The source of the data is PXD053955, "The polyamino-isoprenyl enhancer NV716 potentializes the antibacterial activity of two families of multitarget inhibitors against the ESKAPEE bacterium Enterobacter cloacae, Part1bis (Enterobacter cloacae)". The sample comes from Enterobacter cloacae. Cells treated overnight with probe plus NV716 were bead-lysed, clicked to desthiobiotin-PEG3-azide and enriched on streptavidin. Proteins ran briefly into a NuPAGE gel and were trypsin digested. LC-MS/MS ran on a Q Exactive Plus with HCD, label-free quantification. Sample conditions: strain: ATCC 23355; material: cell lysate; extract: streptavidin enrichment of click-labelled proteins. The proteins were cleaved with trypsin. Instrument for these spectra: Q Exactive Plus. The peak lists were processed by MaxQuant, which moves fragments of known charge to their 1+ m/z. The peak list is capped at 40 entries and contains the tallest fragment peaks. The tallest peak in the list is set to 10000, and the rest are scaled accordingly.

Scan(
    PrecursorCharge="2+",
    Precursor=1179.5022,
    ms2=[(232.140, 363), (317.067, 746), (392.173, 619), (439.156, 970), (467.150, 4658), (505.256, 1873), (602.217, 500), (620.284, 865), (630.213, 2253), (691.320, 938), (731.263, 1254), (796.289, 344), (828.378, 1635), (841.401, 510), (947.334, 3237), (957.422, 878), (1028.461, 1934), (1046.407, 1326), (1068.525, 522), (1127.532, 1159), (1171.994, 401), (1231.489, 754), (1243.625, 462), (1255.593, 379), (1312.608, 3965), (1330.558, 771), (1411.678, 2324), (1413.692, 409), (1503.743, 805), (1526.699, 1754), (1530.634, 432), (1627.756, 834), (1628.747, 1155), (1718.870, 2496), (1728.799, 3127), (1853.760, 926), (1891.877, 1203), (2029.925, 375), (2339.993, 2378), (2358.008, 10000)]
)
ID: C[Pyro-carbamidomethyl]WHYTTDVGQVAEHADIC[Carbamidomethyl]GR
Chance of being right: 70%
Observed mass: 2356.990 Da
Fragment annotation: 232.14 = y2 | 392.17 = y3 | 439.16 = a3 | 467.15 = b3 | 505.26 = y4 | 602.22 = a4 | 620.28 = y5 | 630.21 = b4 | 691.32 = y6 | 731.26 = b5 | 828.38 = y7 | 947.33 = b7 | 957.42 = y8 | 1028.46 = y9 | 1046.41 = b8 | 1127.53 = y10 | 1231.49 = b10 | 1255.59 = y11 | 1312.61 = y12 | 1330.56 = b11 | 1411.68 = y13 | 1526.70 = y14 | 1530.63 = b13 | 1627.76 = y15 | 1628.75 = y15 13C | 1728.80 = y16 | 1853.76 = b16 | 1891.88 = y17 | 2358.01 = p